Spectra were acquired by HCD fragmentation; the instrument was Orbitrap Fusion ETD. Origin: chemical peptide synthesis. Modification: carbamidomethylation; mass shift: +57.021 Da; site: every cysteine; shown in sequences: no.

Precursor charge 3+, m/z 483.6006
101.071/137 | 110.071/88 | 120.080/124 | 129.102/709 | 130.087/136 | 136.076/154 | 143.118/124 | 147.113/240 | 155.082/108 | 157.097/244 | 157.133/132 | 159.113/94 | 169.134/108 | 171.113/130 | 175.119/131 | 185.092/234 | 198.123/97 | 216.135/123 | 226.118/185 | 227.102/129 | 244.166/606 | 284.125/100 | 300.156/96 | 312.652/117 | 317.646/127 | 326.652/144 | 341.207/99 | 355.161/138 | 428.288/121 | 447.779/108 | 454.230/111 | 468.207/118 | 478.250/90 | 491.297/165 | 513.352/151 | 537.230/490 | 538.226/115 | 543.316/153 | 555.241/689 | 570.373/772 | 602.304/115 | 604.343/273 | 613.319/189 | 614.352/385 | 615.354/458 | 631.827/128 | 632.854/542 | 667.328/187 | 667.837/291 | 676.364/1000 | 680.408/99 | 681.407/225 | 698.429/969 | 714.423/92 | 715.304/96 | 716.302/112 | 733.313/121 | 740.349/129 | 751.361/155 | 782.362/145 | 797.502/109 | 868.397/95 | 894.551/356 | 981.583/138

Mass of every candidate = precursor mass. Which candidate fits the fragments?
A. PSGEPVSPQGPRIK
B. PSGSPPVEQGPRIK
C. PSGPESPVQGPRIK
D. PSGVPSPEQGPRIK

The answer is C.

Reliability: confident
Peak labels: 101.07: immonium Q; 129.10: y1-H2O; 130.09: y1-NH3; 147.11: y1; 155.08: int(GP); 157.10: a2; 185.09: b2; 227.10: int(PE); 284.13: int(GPE); 341.21: y6-NH3^2+; 447.78: y8^2+; 468.21: b5; 491.30: y9^2+; 513.35: y4; 537.23: b6-H2O; 538.23: b6-H2O M+1; 555.24: b6; 570.37: y5; 604.34: y11^2+; 632.85: y12^2+; 676.36: y13^2+; 681.41: y6-NH3; 698.43: y6; 751.36: b8; 797.50: y7; 894.55: y8; 981.58: y9